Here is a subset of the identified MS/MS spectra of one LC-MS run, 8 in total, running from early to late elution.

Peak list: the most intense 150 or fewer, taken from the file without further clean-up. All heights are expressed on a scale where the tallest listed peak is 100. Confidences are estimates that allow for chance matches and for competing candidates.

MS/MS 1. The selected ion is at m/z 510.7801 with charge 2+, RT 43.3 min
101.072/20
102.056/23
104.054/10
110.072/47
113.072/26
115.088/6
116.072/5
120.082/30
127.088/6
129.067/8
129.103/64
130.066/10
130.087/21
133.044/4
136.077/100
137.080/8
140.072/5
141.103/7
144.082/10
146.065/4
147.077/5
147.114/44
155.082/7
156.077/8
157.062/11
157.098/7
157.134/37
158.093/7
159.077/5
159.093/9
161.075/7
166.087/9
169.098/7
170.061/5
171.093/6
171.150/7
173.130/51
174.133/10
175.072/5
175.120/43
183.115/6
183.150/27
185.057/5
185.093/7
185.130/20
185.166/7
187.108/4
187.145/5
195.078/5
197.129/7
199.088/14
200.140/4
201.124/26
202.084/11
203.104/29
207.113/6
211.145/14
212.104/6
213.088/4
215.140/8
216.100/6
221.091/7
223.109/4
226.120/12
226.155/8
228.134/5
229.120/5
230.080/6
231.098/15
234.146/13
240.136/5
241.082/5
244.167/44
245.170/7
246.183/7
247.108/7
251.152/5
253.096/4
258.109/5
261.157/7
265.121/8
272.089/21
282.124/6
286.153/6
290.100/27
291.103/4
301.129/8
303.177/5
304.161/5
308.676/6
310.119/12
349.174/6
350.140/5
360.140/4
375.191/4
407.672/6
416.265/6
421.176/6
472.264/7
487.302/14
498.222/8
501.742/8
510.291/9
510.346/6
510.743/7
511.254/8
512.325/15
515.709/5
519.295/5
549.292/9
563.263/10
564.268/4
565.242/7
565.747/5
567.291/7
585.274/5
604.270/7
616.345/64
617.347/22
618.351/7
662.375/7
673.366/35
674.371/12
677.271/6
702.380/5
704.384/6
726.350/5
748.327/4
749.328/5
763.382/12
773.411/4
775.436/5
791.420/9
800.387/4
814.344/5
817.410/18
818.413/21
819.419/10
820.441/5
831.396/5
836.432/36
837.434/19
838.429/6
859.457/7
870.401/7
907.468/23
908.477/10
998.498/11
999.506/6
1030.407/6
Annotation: 175.120 [y1 +R] | 303.177 [y2 +Q] | 416.265 [y3 +I] | 487.302 [y4 +A] | 616.345 [y5 +E] | 308.676 [y5(2+)] | 673.366 [y6 +G] | 836.432 [y7 +Y] | 907.468 [y8 +A] | 185.130 [b2 +IA] | 158.093 [y1-NH3] | 286.153 [y2-NH3] | 818.413 [y7-H2O] | 157.134 [a2] | 258.109 [internal GEA] | 350.140 [internal YGE] | 421.176 [internal AYGE] | 101.072 [immonium Q] | 102.056 [immonium E] | 136.077 [immonium Y] | 137.080 [immonium Y iso1] | 617.347 [y5 iso1] | 618.351 [y5 iso2] | 674.371 [y6 iso1] | 819.419 [y7-H2O iso1] | 837.434 [y7 iso1] | 908.477 [y8 iso1]
Suggested sequence: IAYGEAIQR
Confidence in the match: 0.99

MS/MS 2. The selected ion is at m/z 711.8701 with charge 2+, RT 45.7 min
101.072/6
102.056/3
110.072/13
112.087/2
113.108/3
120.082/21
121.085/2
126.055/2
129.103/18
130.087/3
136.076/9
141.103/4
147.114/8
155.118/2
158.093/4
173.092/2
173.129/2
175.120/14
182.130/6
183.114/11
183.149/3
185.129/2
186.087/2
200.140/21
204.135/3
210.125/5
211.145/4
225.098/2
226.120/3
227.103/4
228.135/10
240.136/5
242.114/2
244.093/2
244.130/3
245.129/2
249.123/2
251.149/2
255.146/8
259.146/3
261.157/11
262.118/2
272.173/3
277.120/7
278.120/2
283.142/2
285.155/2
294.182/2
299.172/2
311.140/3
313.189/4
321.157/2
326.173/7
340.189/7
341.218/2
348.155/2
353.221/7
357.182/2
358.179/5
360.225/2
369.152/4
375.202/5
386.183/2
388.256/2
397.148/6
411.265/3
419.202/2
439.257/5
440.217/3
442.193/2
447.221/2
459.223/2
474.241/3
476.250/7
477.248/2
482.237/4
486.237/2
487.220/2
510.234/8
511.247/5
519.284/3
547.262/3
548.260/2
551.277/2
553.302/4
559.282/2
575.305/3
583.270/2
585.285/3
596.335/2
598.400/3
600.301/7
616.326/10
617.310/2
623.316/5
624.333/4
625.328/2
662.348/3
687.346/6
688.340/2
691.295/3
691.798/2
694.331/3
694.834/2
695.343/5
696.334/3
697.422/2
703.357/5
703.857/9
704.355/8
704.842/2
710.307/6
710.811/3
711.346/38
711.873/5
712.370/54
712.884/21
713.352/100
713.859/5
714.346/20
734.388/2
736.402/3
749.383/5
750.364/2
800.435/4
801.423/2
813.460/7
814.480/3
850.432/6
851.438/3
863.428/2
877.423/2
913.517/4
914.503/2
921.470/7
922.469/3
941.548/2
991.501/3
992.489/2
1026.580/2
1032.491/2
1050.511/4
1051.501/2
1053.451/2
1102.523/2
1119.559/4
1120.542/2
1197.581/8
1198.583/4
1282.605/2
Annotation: 147.114 [y1 +K] | 204.135 [y2 +G] | 559.282 [y6] | 687.346 [y8 +AG] | 800.435 [y9 +I] | 913.517 [y10 +L] | 397.148 [b4] | 510.234 [b5 +L] | 623.316 [b6 +L] | 736.402 [b7 +I] | 129.103 [y1-H2O] | 130.087 [y1-NH3] | 369.152 [a4] | 482.237 [a5] | 703.357 [parent-NH3(2+)] | 711.873 [parent(2+)] | 110.072 [immonium H] | 703.857 [parent-NH3(2+) iso1] | 704.355 [parent-NH3(2+) iso2]
Suggested sequence: SGDHLLIAGPNGSGK
Confidence in the match: 0.90

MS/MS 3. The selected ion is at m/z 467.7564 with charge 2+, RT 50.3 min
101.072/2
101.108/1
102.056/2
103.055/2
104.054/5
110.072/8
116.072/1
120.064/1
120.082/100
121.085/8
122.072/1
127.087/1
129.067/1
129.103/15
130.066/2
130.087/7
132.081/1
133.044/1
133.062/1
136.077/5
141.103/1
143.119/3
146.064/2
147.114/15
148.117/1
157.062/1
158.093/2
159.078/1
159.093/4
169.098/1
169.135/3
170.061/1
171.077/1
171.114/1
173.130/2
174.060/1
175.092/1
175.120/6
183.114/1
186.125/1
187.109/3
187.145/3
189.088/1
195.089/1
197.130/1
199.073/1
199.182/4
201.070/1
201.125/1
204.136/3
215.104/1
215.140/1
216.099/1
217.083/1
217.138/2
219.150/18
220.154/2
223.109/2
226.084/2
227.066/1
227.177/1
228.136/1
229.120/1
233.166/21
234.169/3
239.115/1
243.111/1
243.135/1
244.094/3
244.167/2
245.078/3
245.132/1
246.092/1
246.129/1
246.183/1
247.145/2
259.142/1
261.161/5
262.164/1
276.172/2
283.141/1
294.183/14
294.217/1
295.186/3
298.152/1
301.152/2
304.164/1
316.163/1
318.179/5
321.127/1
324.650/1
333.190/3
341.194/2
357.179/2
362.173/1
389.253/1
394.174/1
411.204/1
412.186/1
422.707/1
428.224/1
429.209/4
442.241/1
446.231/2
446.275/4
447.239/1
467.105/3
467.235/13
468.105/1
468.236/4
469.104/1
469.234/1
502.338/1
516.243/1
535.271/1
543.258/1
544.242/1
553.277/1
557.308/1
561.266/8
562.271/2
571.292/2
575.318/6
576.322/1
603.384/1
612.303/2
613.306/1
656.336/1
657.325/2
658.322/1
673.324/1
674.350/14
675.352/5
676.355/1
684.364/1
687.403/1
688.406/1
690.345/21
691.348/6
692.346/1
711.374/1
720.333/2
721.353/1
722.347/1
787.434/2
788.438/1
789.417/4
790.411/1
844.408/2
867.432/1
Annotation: 147.114 [y1 +K] | 204.136 [y2 +G] | 318.179 [y3 +N] | 561.266 [y5 +DQ] | 674.350 [y6 +I] | 787.434 [y7 +L] | 261.161 [b2 +FL] | 129.103 [y1-H2O] | 130.087 [y1-NH3] | 186.125 [y2-H2O] | 187.109 [y2-NH3] | 301.152 [y3-NH3] | 428.224 [y4-H2O] | 429.209 [y4-NH3] | 543.258 [y5-H2O] | 544.242 [y5-NH3] | 656.336 [y6-H2O] | 657.325 [y6-NH3] | 233.166 [a2] | 199.182 [internal LI-CO] | 201.125 [internal ID-CO] | 216.099 [internal DQ-CO] | 227.177 [internal LI] | 229.120 [internal ID] | 243.111 [internal QN] | 244.094 [internal DQ] | 357.179 [internal IDQ] | 101.072 [immonium Q] | 101.108 [immonium K] | 120.082 [immonium F] | 121.085 [immonium F iso1] | 148.117 [y1 iso1] | 234.169 [a2 iso1] | 262.164 [b2 iso1] | 562.271 [y5 iso1] | 675.352 [y6 iso1] | 676.355 [y6 iso2] | 788.438 [y7 iso1]
Suggested sequence: FLIDQNGK
Confidence in the match: 0.99
Another precursor seems to contribute: FVDELGTR, charge 2, m/z 468.75; its peaks: 175.120 [y1] | 247.145 [b2] | 333.190 [y3] | 362.173 [b3] | 446.275 [y4] | 575.318 [y5] | 690.345 [y6] | 789.417 [y7]

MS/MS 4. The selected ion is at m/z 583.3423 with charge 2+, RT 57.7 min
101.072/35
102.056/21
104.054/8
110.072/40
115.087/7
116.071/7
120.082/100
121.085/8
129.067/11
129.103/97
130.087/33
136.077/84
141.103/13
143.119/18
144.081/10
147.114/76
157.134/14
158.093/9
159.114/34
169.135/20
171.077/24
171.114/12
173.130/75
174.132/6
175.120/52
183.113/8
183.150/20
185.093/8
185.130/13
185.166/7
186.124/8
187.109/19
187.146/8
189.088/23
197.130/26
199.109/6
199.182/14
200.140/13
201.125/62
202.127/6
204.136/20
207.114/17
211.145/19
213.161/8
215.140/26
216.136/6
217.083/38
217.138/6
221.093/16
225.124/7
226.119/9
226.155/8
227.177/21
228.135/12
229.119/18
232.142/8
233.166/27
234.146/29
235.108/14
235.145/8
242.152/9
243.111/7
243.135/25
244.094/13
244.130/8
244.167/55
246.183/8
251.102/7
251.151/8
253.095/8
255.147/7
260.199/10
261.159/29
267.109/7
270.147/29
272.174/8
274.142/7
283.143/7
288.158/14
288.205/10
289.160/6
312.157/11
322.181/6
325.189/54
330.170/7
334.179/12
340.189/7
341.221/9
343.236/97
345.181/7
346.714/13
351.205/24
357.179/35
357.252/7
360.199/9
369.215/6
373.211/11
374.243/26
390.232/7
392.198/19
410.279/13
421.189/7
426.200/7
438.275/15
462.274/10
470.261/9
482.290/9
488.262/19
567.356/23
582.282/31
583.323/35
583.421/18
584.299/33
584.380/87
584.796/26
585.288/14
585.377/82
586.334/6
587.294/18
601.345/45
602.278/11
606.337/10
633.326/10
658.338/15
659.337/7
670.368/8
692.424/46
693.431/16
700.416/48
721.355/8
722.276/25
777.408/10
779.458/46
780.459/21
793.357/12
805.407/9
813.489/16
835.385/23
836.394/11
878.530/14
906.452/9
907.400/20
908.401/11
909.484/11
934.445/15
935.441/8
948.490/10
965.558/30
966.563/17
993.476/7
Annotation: 175.120 [y1 +R] | 482.290 [y4 +AHV] | 692.424 [y6 +PL] | 346.714 [y6(2+)] | 779.458 [y7 +S] | 390.232 [y7(2+)] | 878.530 [y8 +V] | 965.558 [y9 +S] | 201.125 [b2 +SL] | 288.158 [b3 +S] | 158.093 [y1-NH3] | 183.113 [b2-H2O] | 270.147 [b3-H2O] | 369.215 [b4-H2O] | 173.130 [a2] | 110.072 [immonium H] | 174.132 [a2 iso1] | 202.127 [b2 iso1] | 289.160 [b3 iso1] | 693.431 [y6 iso1] | 780.459 [y7 iso1] | 966.563 [y9 iso1]
Suggested sequence: SLSVSPLAHVR
Confidence in the match: 0.99
Another precursor seems to contribute: TDLNDTLMNK, charge 2, m/z 582.78; its peaks: 147.114 [y1] | 217.083 [b2] | 261.159 [y2] | 330.170 [b3] | 392.198 [y3] | 606.337 [y5] | 721.355 [y6] | 948.490 [y8]

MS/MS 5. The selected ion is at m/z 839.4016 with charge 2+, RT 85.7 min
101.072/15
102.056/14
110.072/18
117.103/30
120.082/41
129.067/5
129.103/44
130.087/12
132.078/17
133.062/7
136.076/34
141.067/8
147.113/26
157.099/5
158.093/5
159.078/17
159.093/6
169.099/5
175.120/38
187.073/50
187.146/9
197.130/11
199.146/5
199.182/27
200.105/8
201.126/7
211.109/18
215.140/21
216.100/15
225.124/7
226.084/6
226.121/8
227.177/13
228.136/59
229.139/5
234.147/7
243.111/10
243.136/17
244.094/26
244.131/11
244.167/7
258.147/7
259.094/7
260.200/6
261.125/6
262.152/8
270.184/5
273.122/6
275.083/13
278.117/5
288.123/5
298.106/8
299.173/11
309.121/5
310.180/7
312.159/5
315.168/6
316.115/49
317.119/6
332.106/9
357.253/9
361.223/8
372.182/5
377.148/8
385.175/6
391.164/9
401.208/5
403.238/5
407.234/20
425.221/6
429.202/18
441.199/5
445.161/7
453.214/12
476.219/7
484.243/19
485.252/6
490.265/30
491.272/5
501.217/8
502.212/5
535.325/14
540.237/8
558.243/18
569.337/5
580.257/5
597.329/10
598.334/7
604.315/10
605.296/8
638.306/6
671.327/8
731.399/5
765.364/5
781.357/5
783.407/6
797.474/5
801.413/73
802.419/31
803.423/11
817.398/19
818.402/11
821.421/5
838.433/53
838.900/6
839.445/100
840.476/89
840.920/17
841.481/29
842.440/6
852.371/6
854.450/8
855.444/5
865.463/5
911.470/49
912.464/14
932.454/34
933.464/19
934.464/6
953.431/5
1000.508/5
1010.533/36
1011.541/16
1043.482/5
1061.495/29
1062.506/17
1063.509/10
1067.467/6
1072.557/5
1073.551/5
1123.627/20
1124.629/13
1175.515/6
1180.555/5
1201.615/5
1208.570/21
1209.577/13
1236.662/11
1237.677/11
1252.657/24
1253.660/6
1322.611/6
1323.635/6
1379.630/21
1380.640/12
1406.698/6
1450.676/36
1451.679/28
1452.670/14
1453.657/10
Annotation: 175.120 [y1 +R] | 262.152 [y2 +S] | 361.223 [y3 +V] | 490.265 [y4 +E] | 605.296 [y5 +D] | 801.413 [y7 +PV] | 401.208 [y7(2+)] | 932.454 [y8 +M] | 1061.495 [y9 +E] | 1208.570 [y10 +F] | 1322.611 [y11 +N] | 1379.630 [y12 +G] | 1450.676 [y13 +A] | 228.136 [b2 +VQ] | 299.173 [b3 +A] | 158.093 [y1-NH3] | 783.407 [y7-H2O] | 1043.482 [y9-H2O] | 781.357 [y14-NH3(2+)] | 211.109 [b2-NH3] | 453.214 [b5-NH3] | 243.111 [internal AGN] | 312.159 [internal PVD] | 391.164 [internal NFE] | 441.199 [internal PVDE] | 101.072 [immonium Q] | 102.056 [immonium E] | 120.082 [immonium F] | 229.139 [b2 iso1] | 491.272 [y4 iso1] | 802.419 [y7 iso1] | 803.423 [y7 iso2] | 933.464 [y8 iso1] | 934.464 [y8 iso2] | 1062.506 [y9 iso1] | 1063.509 [y9 iso2] | 1209.577 [y10 iso1] | 1380.640 [y12 iso1] | 1451.679 [y13 iso1] | 1452.670 [y13 iso2]
Suggested sequence: VQAGNFEMPVDEVSR
Confidence in the match: 0.99

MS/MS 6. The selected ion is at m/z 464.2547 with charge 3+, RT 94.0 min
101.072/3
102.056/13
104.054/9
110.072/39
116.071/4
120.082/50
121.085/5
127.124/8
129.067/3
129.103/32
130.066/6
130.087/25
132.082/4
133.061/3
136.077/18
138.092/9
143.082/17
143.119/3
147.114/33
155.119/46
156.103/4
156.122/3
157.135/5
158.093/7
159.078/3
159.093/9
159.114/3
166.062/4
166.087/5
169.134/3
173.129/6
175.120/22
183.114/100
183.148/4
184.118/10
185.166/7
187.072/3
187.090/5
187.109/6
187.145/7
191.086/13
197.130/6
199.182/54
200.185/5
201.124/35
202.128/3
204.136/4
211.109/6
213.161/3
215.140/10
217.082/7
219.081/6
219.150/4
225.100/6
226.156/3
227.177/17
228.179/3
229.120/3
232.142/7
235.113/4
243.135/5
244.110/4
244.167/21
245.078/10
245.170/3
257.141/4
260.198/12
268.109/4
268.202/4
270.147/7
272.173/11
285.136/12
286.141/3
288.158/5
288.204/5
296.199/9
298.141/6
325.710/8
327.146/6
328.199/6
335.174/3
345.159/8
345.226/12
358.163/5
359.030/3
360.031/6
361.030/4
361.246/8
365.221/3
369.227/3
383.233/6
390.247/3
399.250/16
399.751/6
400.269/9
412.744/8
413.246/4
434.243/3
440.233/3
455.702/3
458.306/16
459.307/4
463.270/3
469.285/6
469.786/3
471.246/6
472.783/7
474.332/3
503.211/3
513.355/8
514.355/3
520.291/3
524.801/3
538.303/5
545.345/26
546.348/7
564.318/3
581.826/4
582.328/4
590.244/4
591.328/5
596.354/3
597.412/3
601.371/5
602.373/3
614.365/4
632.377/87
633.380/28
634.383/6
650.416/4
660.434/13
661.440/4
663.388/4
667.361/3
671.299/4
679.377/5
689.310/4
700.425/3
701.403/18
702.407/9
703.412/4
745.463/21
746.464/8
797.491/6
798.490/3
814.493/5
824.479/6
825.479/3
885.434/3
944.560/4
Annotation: 147.114 [y1 +K] | 260.198 [y2 +L] | 361.246 [y3 +T] | 474.332 [y4 +I] | 660.434 [y6 +SV] | 797.491 [y7 +H] | 399.250 [y7(2+)] | 944.560 [y8 +F] | 472.783 [y8(2+)] | 538.303 [y9(2+) +M] | 581.826 [y10(2+) +S] | 229.120 [b2 +EV] | 129.103 [y1-H2O] | 130.087 [y1-NH3] | 390.247 [y7-H2O(2+)] | 211.109 [b2-H2O] | 298.141 [b3-H2O] | 102.056 [a1] | 201.124 [a2] | 288.158 [a3] | 503.211 [internal SMFH] | 104.054 [immonium M] | 110.072 [immonium H] | 120.082 [immonium F] | 121.085 [immonium F iso1] | 202.128 [a2 iso1] | 399.751 [y7(2+) iso1] | 582.328 [y10(2+) iso1] | 661.440 [y6 iso1] | 798.490 [y7 iso1]
Suggested sequence: EVSMFHSVITLK
Confidence in the match: 0.99
Another precursor seems to contribute: LIEDVTDELSSHLKPR, charge 4, m/z 463.75; its peaks: 175.120 [y1] | 227.177 [b2] | 272.173 [y2] | 400.269 [y3] | 471.246 [b4] | 513.355 [y4] | 650.416 [y5] | 824.479 [y7]

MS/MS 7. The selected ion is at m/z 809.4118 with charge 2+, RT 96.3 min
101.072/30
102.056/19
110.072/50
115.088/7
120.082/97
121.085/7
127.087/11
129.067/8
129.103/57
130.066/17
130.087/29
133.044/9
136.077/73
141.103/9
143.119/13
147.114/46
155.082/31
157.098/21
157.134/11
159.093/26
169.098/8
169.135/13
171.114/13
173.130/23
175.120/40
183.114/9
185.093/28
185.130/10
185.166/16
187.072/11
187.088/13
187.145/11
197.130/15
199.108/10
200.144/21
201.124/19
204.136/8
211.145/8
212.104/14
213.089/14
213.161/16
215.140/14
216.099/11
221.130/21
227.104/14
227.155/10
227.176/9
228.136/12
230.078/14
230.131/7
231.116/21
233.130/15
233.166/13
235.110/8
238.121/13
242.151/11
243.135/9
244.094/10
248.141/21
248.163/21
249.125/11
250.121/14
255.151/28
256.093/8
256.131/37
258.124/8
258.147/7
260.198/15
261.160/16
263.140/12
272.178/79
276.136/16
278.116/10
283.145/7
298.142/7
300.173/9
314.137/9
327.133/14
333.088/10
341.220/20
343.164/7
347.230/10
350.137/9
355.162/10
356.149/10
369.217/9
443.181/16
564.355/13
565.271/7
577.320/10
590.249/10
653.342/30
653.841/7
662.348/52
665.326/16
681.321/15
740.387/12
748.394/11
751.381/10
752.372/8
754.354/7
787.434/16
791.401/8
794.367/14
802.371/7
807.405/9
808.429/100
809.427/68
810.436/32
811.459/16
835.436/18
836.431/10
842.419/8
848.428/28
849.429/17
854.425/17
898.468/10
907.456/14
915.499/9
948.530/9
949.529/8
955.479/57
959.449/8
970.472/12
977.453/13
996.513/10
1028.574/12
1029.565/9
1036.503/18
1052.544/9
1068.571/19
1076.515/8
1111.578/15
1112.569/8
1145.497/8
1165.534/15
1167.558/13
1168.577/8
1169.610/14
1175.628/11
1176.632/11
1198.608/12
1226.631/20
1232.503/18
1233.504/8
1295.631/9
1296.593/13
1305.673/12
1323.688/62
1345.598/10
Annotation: 147.114 [y1 +K] | 260.198 [y2 +L] | 787.434 [y7] | 915.499 [y8 +Q] | 1028.574 [y9 +I] | 185.093 [b2 +SP] | 314.137 [b3 +E] | 443.181 [b4 +E] | 590.249 [b5 +F] | 129.103 [y1-H2O] | 130.087 [y1-NH3] | 898.468 [y8-NH3] | 157.098 [a2] | 101.072 [immonium Q] | 102.056 [immonium E] | 120.082 [immonium F] | 121.085 [immonium F iso1]
Suggested sequence: SPEEFIQGENNLLK
Confidence in the match: 0.90

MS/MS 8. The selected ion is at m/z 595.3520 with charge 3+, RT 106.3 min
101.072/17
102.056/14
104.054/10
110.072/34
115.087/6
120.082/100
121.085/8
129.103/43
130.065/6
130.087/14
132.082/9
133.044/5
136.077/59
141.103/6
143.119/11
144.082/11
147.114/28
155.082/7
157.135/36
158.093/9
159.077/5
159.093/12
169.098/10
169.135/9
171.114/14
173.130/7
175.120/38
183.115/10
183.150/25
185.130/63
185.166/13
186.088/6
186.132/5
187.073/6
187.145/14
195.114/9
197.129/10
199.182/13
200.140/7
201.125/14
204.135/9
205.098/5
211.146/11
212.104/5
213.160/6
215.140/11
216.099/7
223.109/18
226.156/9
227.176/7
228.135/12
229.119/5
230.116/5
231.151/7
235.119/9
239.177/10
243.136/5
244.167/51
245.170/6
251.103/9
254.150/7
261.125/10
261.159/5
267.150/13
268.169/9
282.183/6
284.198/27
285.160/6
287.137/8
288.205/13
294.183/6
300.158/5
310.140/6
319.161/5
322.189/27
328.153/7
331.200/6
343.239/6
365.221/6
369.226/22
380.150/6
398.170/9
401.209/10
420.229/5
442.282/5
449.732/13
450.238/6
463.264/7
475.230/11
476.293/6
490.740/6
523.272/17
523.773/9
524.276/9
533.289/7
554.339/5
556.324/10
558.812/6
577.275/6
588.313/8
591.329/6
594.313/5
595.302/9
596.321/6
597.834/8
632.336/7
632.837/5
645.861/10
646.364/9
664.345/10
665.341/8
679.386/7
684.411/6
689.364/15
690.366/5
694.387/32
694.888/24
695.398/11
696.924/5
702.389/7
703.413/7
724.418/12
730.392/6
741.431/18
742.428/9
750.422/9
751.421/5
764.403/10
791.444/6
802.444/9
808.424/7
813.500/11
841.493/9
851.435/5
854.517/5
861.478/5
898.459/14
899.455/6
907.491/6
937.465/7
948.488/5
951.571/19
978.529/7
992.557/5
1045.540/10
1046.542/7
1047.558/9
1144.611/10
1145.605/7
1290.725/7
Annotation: 147.114 [y1 +K] | 244.167 [y2 +P] | 343.239 [y3 +V] | 1290.725 [y12] | 645.861 [y12(2+)] | 694.387 [y13(2+) +P] | 185.130 [b2 +LA] | 284.198 [b3 +V] | 129.103 [y1-H2O] | 130.087 [y1-NH3] | 226.156 [y2-H2O] | 157.135 [a2] | 268.169 [internal PVA] | 294.183 [internal PPV] | 300.158 [internal AVE] | 365.221 [internal PPVA] | 102.056 [immonium E] | 110.072 [immonium H] | 186.132 [b2 iso1] | 245.170 [y2 iso1] | 646.364 [y12(2+) iso1] | 694.888 [y13(2+) iso1]
Suggested sequence: LAVLPPVAVEHLSDVPK
Confidence in the match: 0.90

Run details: Biological source: Candida albicans. The sample: material: isolated mitochondria; extract: FASP trypsin digest. For digestion, trypsin was used. The instrument in this experiment was LTQ Orbitrap Elite; ions were fragmented by HCD.